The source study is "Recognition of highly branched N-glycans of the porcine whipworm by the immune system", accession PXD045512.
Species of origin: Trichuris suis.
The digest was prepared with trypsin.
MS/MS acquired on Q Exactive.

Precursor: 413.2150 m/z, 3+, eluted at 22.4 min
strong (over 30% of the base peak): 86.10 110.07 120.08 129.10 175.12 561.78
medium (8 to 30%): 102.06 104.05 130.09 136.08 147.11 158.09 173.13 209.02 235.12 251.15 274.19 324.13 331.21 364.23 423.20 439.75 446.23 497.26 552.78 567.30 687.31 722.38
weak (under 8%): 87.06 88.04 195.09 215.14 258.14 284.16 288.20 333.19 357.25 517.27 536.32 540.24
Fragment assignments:
ion	m/z
imm L/I	86.10
y1	175.12
imm H	110.07
y3	331.21
b2	251.15
y4	446.23
y1-NH3	158.09
b3	364.23
y2	274.19
imm D	88.04
imm N	87.06
y5	517.27
Assignment: IHIADGNADGVR
Confidence: 0.99
Mods: none
Chemical formula: C51H84N18O18
Error: +1.7 ppm
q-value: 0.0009
Protein match: Uncharacterized protein (M513_03912, A0A085N8Y7)
Taxon: Trichuris suis
Neutral mass: 1236.623 Da
Order taken from the database: I1-H2, A4-N7